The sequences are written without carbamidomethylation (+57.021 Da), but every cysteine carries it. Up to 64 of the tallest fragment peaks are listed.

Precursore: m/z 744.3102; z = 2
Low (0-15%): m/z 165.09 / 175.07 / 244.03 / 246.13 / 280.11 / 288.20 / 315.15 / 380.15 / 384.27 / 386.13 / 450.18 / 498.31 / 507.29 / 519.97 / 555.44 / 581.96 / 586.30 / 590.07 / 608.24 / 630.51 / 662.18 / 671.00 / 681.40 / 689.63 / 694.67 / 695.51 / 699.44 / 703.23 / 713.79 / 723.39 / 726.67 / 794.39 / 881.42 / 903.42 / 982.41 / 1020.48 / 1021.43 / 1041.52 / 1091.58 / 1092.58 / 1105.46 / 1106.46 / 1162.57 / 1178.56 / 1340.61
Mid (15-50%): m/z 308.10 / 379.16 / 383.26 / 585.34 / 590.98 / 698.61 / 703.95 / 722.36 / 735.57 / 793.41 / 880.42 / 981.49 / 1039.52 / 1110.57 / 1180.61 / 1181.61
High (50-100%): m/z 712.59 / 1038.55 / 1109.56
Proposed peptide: M(+15.99)CAAGTSAHSDHAR (0.99)
PTMs: oxidation on M1; Chemical formula: C56H90N22O22S2; Theoretical neutral mass: 1486.6041 Da; Matched intensity: 71%; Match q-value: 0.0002; Stretches of unproven order: none
Annotation: y1 +R 175.07, y2 +A 246.13, y3 +H 383.26, y4 +D 498.31, y5 +S 585.34, y6 +H 722.36, y7 +A 793.41, y8 +S 880.42, y9 +T 981.49, y10 +G 1038.55, y10 2+ 519.97, y11 +A 1109.56, y11 2+ 555.44, y12 +A 1180.61, y12 2+ 590.98, y13 +C 1340.61, y13 2+ 671.00, b2 +M(+15.99)C 308.10, b3 +A 379.16, b4 +A 450.18, b5 +G 507.29, b6 +T 608.24, b9 +SAH 903.42, b11 +SD 1105.46, y10-H2O 1020.48, y10-NH3 1021.43, y11-H2O 1091.58, y12-H2O 1162.57, a2 280.11, precursor-H2O 2+ 735.57, b3 iso1 380.15, y3 iso1 384.27, y5 iso1 586.30, y6 iso1 723.39, y7 iso1 794.39, y8 iso1 881.42, y9 iso1 982.41, y10 iso1 1039.52, b11 iso1 1106.46, y11 iso1 1110.57, y12 iso1 1181.61

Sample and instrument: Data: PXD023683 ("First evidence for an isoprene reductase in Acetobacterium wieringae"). Digestion of the proteins employed trypsin. How were the spectra acquired? On Orbitrap Fusion Lumos, using HCD. Expect fragment mass errors of up to 0.5 m/z.